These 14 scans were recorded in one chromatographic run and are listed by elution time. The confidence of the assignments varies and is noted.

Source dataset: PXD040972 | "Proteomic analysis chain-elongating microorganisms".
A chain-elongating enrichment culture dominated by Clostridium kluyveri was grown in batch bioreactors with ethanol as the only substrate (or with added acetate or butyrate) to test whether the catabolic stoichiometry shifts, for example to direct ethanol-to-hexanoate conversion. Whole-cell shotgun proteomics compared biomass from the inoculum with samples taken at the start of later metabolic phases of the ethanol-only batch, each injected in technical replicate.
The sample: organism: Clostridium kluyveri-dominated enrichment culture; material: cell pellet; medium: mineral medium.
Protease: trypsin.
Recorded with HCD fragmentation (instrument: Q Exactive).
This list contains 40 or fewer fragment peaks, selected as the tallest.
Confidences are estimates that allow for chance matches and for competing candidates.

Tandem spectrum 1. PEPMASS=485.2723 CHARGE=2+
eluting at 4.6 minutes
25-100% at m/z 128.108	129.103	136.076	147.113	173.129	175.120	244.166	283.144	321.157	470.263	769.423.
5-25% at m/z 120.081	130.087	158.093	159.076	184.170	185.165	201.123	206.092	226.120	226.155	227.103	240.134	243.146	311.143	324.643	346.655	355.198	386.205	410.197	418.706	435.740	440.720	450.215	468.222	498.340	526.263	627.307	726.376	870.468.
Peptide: VTGNKPEPK 99%
Share of listed intensity explained: 48%
Specificity: one end was not made by the enzyme
Marked peaks:
129.103	y1-H2O
130.087	y1-NH3
147.113	y1
173.129	a2
201.123	b2
226.155	y2-H2O
240.134	b3-H2O
244.166	y2
355.198	y3-H2O
435.740	y8++
470.263	y4
726.376	b7
769.423	y7
870.468	y8

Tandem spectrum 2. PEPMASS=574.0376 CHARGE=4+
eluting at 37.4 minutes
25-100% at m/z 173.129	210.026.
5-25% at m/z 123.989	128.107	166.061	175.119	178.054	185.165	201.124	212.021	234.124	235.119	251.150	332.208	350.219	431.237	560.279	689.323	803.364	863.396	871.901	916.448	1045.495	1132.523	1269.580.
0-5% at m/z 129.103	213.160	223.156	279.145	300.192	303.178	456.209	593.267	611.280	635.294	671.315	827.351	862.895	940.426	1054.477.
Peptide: SLVIHPSSTTHSELNEEQQR selected as M+1 99%
Share of listed intensity explained: 64%
Marked peaks:
173.129	a2
175.119	y1
185.165	int LV-CO
201.124	b2
213.160	int LV
223.156	int IH-CO
235.119	int HP
251.150	int IH
300.192	b3
303.178	y2
350.219	int VIH
431.237	y3
560.279	y4
611.280	int PSSTTH
635.294	y10++
671.315	y5-H2O
689.323	y5
803.364	y6
862.895	y15-H2O++
863.396	y15-NH3++
871.901	y15++
916.448	y7
940.426	y16++
1045.495	y8
1132.523	y9
1269.580	y10

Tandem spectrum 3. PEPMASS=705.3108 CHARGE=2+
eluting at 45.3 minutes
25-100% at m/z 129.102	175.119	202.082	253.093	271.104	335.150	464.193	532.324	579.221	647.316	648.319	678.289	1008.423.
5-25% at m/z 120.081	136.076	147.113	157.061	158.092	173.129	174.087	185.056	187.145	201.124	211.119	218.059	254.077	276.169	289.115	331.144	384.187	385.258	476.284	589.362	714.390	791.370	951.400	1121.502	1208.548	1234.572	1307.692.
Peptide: NSSIGC[+57.0215]IVN[+0.9840]EC[+57.0215]R 99%
Share of listed intensity explained: 65%
Marked peaks:
158.092	y1-NH3
173.129	int SI-CO
174.087	a2
175.119	y1
185.056	b2-NH3
201.124	int SI
202.082	b2
218.059	int GC[+57.0215]
271.104	b3-H2O
289.115	b3
331.144	int IGC[+57.0215]
335.150	y2
384.187	b4-H2O
464.193	y3
579.221	y4
678.289	y5
791.370	y6
951.400	y7
1008.423	y8
1121.502	y9
1208.548	y10

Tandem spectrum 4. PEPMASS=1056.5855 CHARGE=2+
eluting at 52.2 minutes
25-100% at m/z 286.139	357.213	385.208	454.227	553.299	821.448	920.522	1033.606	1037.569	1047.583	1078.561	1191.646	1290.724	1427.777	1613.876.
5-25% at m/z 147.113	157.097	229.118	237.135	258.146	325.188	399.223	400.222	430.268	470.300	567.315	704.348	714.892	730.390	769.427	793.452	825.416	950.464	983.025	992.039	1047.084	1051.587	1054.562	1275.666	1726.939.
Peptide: VGEVISVHVIPRPHTDVEK selected as M+1 85%; else VGELVSVHVIPRPHTDVEK selected as M+1 10%
Different peptides fit this precursor.
Share of listed intensity explained: 74%
Marked peaks (best match):
147.113	y1
157.097	b2
229.118	int EV
237.135	int VH
258.146	a3
286.139	b3
357.213	y3-H2O
385.208	b4
399.223	int GEVI
567.315	b6-H2O
704.348	int PRPHTD
793.452	a8
821.448	b8
825.416	y7
920.522	b9
983.025	b18++
1033.606	b10
1047.084	p-H2O++
1047.583	p-NH3++
1078.561	y9
1191.646	y10
1290.724	y11
1427.777	y12
1613.876	y14
1726.939	y15

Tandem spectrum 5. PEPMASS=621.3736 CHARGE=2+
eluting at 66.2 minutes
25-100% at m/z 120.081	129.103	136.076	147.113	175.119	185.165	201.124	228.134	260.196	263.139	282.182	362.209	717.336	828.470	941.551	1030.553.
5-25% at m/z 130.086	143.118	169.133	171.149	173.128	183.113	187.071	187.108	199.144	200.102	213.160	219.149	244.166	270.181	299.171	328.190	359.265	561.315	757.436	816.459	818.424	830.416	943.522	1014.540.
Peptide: ISVIANNIIQR selected as M+1 99%
Share of listed intensity explained: 24%
Marked peaks:
173.128	a2
175.119	y1
183.113	b2-H2O
201.124	b2
282.182	b3-H2O
299.171	int IAN
757.436	y6
828.470	y7
941.551	y8

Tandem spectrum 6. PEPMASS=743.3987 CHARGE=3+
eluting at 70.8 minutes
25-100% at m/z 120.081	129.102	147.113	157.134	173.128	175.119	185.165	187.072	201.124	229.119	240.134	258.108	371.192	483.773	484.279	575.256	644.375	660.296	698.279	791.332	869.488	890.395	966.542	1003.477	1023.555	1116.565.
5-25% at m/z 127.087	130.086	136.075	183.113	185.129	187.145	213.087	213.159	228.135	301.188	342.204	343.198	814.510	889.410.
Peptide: EKVGGTVTVVSM[+15.9949]GPPQAVDALR selected as M+1 60%
Marked peaks:
175.119	y1
240.134	b2-H2O
483.773	y9++
484.279	y9++ 13C
644.375	y6
869.488	y8
966.542	y9
1023.555	y10

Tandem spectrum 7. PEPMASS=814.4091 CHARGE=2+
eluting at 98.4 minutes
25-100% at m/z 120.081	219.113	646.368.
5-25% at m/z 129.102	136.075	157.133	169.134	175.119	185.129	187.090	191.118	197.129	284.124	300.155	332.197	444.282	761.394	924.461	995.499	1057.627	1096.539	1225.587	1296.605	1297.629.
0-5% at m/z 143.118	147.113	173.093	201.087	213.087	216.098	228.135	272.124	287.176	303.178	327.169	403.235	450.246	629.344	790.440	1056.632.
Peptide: AFIAETAYDPVFGAR 99%
Share of listed intensity explained: 78%
Marked peaks:
120.081	Imm-F
136.075	Imm-Y
157.133	int IA-CO
169.134	int PV-CO
173.093	int TA
175.119	y1
185.129	int IA
191.118	a2
197.129	int PV
201.087	int AE
213.087	int DP
219.113	b2
303.178	y3
332.197	b3
403.235	b4
450.246	y4
629.344	y6-NH3
646.368	y6
761.394	y7
924.461	y8
995.499	y9
1096.539	y10
1225.587	y11

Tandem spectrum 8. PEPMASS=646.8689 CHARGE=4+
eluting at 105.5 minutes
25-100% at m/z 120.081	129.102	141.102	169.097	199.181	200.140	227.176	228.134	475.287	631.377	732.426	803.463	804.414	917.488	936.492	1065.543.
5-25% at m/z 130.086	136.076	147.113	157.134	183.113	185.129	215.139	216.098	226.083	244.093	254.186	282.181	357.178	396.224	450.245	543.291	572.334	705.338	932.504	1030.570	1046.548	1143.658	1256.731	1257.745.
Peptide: LLLPNVHEQVIPAINEATGVSQLK selected as M+1 90%
Share of listed intensity explained: 73%
Marked peaks:
129.102	y1-H2O
130.086	y1-NH3
141.102	int PA-CO
147.113	y1
157.134	int AI-CO
169.097	int PA
185.129	int AI
199.181	a2
200.140	int QV-CO
216.098	int SQ
226.083	int NE-H2O
227.176	b2
228.134	int QV
244.093	int NE
282.181	int IPA
357.178	int EQV
396.224	int PAIN
475.287	y4
572.334	b10++
631.377	y6
732.426	y7
803.463	y8
932.504	y9
1046.548	y10
1143.658	b10
1256.731	b11
1257.745	b11 13C

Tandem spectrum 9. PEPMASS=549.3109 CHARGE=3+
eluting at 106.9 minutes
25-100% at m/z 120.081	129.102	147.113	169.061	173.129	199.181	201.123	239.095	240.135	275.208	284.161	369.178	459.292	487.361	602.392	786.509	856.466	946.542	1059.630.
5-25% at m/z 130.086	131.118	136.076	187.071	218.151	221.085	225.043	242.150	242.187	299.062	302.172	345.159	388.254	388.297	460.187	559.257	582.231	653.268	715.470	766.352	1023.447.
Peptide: EGVTSLIC[+57.0215]AIN[+0.9840]VLKK 99%
Share of listed intensity explained: 49%
Marked peaks:
129.102	y1-H2O
130.086	y1-NH3
147.113	y1
169.061	b2-H2O
187.071	b2
275.208	y2
284.161	int TSL-H2O
302.172	int TSL
345.159	int IC[+57.0215]A
369.178	b4-H2O
388.297	y3
460.187	int C[+57.0215]AIN[+0.9840]
487.361	y4
602.392	y5
715.470	y6
786.509	y7
946.542	y8
1059.630	y9

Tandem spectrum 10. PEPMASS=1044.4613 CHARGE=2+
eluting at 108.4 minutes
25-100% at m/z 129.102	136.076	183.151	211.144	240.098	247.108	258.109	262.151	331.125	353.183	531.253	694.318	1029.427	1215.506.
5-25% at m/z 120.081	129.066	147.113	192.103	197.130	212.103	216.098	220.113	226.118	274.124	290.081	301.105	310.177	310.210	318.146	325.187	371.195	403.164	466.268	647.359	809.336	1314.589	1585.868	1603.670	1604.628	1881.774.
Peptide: EQLLC[+57.0215]EVWGYDYPGDSR selected as M+1 99%
Share of listed intensity explained: 59%
Marked peaks:
136.076	Imm-Y
240.098	b2-H2O
258.109	b2
262.151	y2
274.124	int LC[+57.0215]
290.081	int C[+57.0215]E
318.146	int YPG
353.183	b3-H2O
371.195	b3
403.164	int LC[+57.0215]E
466.268	b4-H2O
531.253	y5
694.318	y6
809.336	y7
1029.427	y9
1215.506	y10
1314.589	y11
1603.670	y13

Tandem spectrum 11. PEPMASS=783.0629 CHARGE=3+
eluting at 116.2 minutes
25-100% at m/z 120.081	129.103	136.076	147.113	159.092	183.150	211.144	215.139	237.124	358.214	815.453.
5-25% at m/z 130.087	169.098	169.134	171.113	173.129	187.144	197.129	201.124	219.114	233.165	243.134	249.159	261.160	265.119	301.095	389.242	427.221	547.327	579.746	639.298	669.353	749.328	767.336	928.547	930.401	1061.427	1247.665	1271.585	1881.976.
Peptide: ETGHENVYMPLFIPESLLEK selected as M+1 90%
Share of listed intensity explained: 75%
Marked peaks:
120.081	Imm-F
129.103	y1-H2O
130.087	y1-NH3
136.076	Imm-Y
147.113	y1
173.129	int SL-CO
183.150	int PL-CO
201.124	int SL
211.144	int PL
215.139	int LE-CO
233.165	int LF-CO
243.134	int LE
261.160	int LF
358.214	int PLF
389.242	y3
427.221	int IPES
579.746	b10++
669.353	int PESLLE
749.328	b7-H2O
767.336	b7
815.453	y7
928.547	y8
930.401	b8
1061.427	b9
1271.585	b11

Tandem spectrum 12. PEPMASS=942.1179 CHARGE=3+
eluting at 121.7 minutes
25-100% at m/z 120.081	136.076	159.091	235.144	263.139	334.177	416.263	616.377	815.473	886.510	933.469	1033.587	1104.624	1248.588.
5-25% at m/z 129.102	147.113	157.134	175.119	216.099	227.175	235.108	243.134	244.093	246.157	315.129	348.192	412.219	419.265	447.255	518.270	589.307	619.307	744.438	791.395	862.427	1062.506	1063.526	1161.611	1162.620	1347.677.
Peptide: VYAILGDGELEEGEVWEAAMAAAHYK selected as M+2 90%
Share of listed intensity explained: 56%
Marked peaks:
129.102	y1-H2O
136.076	Imm-Y
147.113	y1
159.091	Imm-W
227.175	int IL
235.108	int YA
235.144	a2
243.134	int EL
263.139	b2
334.177	b3
348.192	int YAI
419.265	a4
447.255	b4
518.270	y4
589.307	y5
791.395	y7
862.427	y8
933.469	y9
1062.506	y10
1248.588	y11
1347.677	y12

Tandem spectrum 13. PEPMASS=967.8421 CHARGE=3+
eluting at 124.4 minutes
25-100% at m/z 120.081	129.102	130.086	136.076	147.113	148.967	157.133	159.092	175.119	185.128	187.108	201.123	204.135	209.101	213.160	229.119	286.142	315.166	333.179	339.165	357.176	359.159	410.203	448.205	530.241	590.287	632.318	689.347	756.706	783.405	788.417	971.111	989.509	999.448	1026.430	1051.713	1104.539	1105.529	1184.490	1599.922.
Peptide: QGLGAPSTAIVSVGDVVEVGQM[+15.9949]VGAIDEGK selected as M+2 80%; else QGLGAP[+15.9949]STAIVSVGDVVEVGQMVGAIDEGK selected as M+2 5%
Too few site-determining ions to place the modification firmly.
Marked peaks (best match):
129.102	y1-H2O
130.086	y1-NH3
147.113	y1
187.108	y2-NH3
204.135	y2
286.142	int PST
315.166	y3-H2O
333.179	y3
339.165	b4-NH3
357.176	int APST
359.159	int SVGD
410.203	b5-NH3
448.205	y4
689.347	y7
783.405	b9
788.417	y8

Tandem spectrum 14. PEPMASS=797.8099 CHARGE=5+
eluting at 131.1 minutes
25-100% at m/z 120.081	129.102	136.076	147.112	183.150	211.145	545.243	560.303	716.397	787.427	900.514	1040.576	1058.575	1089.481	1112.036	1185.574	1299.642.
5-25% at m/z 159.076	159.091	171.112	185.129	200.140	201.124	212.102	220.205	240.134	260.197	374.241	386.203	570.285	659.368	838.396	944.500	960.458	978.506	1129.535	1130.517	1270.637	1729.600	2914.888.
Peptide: KHYETTAEEILEDLQHVDAFVAGVGTAGTLAGVGENLK selected as M+2 90%
Share of listed intensity explained: 70%
Marked peaks:
120.081	Imm-F
129.102	y1-H2O
136.076	Imm-Y
147.112	y1
159.076	int GT
171.112	int VA
185.129	int LA
260.197	y2
374.241	y3
545.243	b9++
560.303	y5
659.368	y6
716.397	y7
787.427	y8
900.514	y9
960.458	b8
1040.576	y11-H2O
1058.575	y11
1089.481	b9
1112.036	b19++
1185.574	b20++
1270.637	b22++